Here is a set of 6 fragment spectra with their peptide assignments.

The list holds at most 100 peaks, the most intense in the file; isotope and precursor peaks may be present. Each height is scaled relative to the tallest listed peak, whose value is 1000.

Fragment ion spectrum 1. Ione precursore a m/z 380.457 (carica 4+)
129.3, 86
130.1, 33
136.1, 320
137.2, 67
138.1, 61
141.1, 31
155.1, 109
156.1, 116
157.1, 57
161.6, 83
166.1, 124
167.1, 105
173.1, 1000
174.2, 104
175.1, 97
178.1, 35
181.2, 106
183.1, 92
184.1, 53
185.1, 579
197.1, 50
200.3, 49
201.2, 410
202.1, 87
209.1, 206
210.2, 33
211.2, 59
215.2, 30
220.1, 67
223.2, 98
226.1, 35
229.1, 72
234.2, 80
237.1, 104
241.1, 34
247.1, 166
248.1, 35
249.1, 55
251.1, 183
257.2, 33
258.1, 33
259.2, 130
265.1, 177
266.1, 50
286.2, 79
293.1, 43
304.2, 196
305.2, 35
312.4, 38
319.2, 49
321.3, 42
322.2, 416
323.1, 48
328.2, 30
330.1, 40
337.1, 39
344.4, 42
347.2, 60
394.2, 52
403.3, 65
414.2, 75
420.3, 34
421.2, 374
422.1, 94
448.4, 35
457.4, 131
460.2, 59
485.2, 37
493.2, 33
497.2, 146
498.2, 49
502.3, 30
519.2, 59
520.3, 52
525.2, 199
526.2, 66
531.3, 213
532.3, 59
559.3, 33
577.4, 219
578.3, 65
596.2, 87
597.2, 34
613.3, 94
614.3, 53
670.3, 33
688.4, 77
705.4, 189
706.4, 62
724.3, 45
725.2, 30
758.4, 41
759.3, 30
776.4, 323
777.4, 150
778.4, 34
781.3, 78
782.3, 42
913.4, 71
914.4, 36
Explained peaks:
173.1: a_2
185.1: y_1
322.2: y_2
201.2: b_2
421.2: y_3
776.4: y_7
136.1: imm Y
577.4: y_5
304.2: y_2-H2O
705.4: y_6
777.4: y_7 13C
457.4: y_8²⁺
422.1: y_3 13C
183.1: b_2-H2O
161.6: y_2²⁺
913.4: y_8
403.3: y_3-H2O
706.4: y_6 13C
330.1: b_3
914.4: y_8 13C
493.2: b_4
559.3: y_5-H2O
502.3: y_4-H2O
Leading candidate: TVEYLHAQGVVHR(+10)
Conf.: 99%
Molecular formula: C61[13C]6H105N17[15N]4O19
Explained intensity: 48%
Residues the ladder does not order: T1-V2, G9-V10

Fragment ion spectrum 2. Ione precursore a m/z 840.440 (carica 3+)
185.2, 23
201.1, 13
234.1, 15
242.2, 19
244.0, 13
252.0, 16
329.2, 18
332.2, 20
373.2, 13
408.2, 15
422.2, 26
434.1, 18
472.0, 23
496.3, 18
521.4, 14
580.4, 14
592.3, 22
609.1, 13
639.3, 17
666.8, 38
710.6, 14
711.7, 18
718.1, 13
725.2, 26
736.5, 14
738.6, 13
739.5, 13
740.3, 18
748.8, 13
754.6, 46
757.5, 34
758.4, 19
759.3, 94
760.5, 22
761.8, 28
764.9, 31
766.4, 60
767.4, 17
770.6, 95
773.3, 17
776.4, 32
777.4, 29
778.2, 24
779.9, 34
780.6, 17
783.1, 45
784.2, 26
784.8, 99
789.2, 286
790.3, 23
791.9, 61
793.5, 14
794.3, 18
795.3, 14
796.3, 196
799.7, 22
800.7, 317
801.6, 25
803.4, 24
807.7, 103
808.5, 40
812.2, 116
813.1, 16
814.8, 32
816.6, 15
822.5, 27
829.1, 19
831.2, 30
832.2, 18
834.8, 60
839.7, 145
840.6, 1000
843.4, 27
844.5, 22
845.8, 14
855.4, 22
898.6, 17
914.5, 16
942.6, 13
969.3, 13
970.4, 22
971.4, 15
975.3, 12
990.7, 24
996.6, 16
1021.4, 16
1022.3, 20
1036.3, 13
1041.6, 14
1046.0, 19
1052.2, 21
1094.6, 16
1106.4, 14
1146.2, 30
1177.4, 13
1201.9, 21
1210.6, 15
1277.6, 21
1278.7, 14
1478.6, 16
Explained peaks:
789.2: y_14²⁺
807.7: y_21³⁺
834.8: precursor-H2O³⁺
764.9: b_15²⁺
1146.2: y_20²⁺
843.4: b_7
422.2: b_7²⁺
185.2: y_1
592.3: b_5-NH3
855.4: y_6
1277.6: y_10
332.2: y_2
1094.6: b_20²⁺
1478.6: y_13
1106.4: y_8
1278.7: y_10 13C
1041.6: b_9
201.1: a_2
942.6: b_8
Leading candidate: VETLR(+10)PHVVGSGGNDK(+8)EK(+8)EEFR(+10)
Conf.: 99%
Molecular formula: C82[13C]24H171N21[15N]12O36
Explained intensity: 18%
Residues the ladder does not order: T3-H7, G10-G12, G13-N14, E17-E20

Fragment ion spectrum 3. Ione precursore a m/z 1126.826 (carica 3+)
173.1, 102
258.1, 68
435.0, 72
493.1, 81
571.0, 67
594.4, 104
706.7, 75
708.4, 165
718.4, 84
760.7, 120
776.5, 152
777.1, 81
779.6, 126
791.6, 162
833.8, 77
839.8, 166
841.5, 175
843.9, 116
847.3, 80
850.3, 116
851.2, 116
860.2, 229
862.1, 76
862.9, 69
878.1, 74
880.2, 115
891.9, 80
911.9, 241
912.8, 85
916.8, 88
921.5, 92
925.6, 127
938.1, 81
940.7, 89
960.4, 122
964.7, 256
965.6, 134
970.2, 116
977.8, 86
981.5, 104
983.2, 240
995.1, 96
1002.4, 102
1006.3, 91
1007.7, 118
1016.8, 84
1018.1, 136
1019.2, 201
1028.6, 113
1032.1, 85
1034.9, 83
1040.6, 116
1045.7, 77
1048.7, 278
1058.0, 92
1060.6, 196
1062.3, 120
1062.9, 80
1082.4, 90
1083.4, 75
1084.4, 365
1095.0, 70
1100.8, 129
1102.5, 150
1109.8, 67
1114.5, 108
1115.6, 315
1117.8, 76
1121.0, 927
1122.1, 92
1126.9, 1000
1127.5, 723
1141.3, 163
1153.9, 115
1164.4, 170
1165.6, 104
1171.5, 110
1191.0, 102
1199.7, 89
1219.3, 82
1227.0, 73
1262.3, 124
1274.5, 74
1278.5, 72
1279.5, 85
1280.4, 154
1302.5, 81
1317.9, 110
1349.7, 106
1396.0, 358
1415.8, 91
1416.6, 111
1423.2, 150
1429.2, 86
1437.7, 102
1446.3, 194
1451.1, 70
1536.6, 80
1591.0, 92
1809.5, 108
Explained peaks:
1121.0: precursor-H2O³⁺
1396.0: y_25²⁺
964.7: y_26³⁺
911.9: y_24³⁺
1060.6: b_11 or y_29³⁺
1446.3: y_26²⁺
1164.4: y_11
708.4: y_13²⁺
1102.5: y_19²⁺
1007.7: y_27³⁺
970.2: y_17²⁺
1165.6: y_11 13C
173.1: a_2
1415.8: y_13
1279.5: y_12
1034.9: y_18²⁺
847.3: y_8
1274.5: y_22²⁺
258.1: b_3
Leading candidate: EAGTETGGENNDK(+8)EEEEK(+8)K(+8)DETSSSSEANSR(+10)
Conf.: 99%
Molecular formula: C104[13C]24H206N30[15N]10O65
Explained intensity: 25%
Residues the ladder does not order: E1-G3, G8-E9, N10-D12, E15-K18, E21-S23, S24-R31

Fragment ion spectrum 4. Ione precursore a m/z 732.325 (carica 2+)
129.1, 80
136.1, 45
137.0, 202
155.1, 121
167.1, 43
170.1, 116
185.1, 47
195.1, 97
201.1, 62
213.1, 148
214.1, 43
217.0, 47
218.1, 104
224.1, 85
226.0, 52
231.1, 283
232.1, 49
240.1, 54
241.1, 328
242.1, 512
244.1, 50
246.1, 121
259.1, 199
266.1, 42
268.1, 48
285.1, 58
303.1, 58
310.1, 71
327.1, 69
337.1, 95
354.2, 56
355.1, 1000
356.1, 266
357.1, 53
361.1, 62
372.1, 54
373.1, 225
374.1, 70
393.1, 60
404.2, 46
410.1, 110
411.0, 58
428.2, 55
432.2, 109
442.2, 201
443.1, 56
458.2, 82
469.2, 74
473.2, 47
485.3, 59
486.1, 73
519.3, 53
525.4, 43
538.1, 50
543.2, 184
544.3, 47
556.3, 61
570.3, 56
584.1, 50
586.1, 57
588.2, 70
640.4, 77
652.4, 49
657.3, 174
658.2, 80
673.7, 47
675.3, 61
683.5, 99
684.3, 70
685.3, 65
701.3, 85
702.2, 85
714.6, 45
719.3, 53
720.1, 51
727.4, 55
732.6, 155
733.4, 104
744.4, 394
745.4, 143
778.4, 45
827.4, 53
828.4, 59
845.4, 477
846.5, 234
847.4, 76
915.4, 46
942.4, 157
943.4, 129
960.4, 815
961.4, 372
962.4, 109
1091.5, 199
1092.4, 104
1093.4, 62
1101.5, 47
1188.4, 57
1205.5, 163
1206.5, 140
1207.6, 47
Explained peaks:
355.1: b_3-H2O or y_3
960.4: y_9
242.1: y_2
845.4: y_8
744.4: y_7
961.4: y_9 13C
241.1: b_2-H2O
231.1: a_2
846.5: y_8 13C
373.1: b_3
137.0: y_1-H2O
442.2: y_4
259.1: b_2
1091.5: y_10
543.2: y_5
657.3: y_6
1205.5: y_11
942.4: y_9-H2O
745.4: y_7 13C
1206.5: y_11 13C
155.1: y_1
1092.4: y_10 13C
337.1: y_3-H2O
702.2: b_6-H2O
224.1: y_2-H2O
658.2: y_6 13C
640.4: y_6-NH3
486.1: b_4-H2O
374.1: b_3 13C
828.4: y_8-NH3
443.1: y_4 13C
727.4: y_7-NH3
827.4: y_8-H2O
544.3: y_5 13C
525.4: y_5-H2O
Leading candidate: EENMDTSNTSISK(+8)
Conf.: 99%
Molecular formula: C50[13C]6H94N14[15N]2O27S
Explained intensity: 62%
Residues the ladder does not order: S10-I11

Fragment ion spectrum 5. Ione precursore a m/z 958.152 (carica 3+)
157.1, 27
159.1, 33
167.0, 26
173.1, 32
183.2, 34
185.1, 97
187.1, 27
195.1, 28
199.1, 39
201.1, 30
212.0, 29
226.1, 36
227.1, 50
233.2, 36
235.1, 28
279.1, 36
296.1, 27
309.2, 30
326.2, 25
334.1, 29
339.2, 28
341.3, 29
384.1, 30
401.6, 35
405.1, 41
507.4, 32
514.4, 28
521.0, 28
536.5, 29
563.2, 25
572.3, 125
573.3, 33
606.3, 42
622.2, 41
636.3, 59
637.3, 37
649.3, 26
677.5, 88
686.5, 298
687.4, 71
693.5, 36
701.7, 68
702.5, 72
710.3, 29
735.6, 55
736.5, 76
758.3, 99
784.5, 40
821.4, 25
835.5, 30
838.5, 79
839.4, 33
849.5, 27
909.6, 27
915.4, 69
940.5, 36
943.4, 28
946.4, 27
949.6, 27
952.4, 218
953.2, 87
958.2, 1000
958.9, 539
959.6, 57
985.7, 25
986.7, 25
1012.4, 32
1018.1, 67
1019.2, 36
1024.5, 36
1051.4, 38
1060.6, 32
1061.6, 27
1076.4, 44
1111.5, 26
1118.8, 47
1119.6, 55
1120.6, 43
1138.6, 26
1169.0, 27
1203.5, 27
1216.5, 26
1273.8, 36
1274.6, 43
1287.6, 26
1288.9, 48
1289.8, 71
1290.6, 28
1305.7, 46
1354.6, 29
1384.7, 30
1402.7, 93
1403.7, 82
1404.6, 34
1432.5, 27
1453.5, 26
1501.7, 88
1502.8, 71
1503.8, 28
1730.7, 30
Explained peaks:
686.5: b_11²⁺
952.4: precursor-H2O³⁺
572.3: b_9²⁺
185.1: y_1
1402.7: y_12
1501.7: y_13
1403.7: y_12 13C
838.5: y_6
1502.8: y_13 13C
1018.1: b_18²⁺
636.3: b_5
1305.7: y_11
784.5: b_13²⁺
279.1: b_2-NH3
1024.5: y_8
401.6: b_6²⁺
839.4: y_6 13C
1354.6: b_11-NH3
157.1: y_2²⁺
296.1: b_2
1216.5: b_21²⁺
1287.6: y_11-H2O
821.4: y_6-NH3
Leading candidate: ER(+10)PQDR(+10)PEDLDVPPALADFIHQQR(+10)
Conf.: 99%
Molecular formula: C105[13C]18H192N26[15N]12O40
Explained intensity: 27%
Residues the ladder does not order: E1-R2, P3-D5, P7-D9, L10-D11, P14-L16, A17-D18, F19-H21

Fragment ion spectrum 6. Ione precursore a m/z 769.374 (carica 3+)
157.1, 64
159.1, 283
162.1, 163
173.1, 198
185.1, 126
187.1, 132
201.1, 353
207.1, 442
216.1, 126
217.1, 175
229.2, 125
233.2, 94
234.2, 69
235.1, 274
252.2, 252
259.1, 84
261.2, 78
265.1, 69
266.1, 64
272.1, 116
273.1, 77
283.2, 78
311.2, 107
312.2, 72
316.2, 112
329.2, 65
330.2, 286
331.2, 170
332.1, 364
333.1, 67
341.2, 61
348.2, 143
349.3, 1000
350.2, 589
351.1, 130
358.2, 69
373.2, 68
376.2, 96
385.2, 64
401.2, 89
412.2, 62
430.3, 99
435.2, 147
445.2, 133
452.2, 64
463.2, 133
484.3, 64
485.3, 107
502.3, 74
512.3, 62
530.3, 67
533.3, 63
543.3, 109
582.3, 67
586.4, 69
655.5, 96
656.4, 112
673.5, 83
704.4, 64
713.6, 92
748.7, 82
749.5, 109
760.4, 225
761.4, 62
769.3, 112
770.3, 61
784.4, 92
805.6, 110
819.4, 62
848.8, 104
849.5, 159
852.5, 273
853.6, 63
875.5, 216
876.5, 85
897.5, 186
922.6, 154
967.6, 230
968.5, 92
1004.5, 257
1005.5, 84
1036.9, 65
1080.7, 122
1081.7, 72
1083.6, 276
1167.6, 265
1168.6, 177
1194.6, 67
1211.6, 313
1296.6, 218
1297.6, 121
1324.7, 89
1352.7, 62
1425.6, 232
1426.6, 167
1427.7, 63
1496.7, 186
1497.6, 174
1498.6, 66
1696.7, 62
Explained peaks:
349.3: y_3
207.1: a_2
332.1: b_3-H2O
235.1: b_2
1167.6: y_10
1004.5: y_9
252.2: y_2
1425.6: y_12
760.4: y_7
1296.6: y_11
875.5: y_8
1496.7: y_13
1168.6: y_10 13C
217.1: b_2-H2O
1497.6: y_13 13C
1426.6: y_12 13C
922.6: y_16²⁺
445.2: b_4-H2O
463.2: b_4
1297.6: y_11 13C
656.4: y_6-NH3
805.6: y_14²⁺
485.3: y_4
848.8: y_15²⁺
655.5: y_6-H2O
713.6: y_12²⁺
876.5: y_8 13C
1005.5: y_9 13C
673.5: y_6
748.7: y_13²⁺
586.4: y_5
582.3: a_5
704.4: y_12-H2O²⁺
761.4: y_7 13C
1696.7: y_15
Leading candidate: FSDLFSLAEEYEDSSTK(+8)PPK(+8)
Conf.: 99%
Molecular formula: C91[13C]12H152N18[15N]4O37
Explained intensity: 45%
Residues the ladder does not order: F1-S2, D3-L4, P19-K20

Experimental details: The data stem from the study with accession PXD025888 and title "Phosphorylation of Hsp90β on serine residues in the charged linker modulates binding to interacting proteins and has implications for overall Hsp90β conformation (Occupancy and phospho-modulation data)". The origin of the sample is Homo sapiens. Instrument for these spectra: Orbitrap Fusion. Fragments were measured at unit resolution, so match them within 0.5 m/z.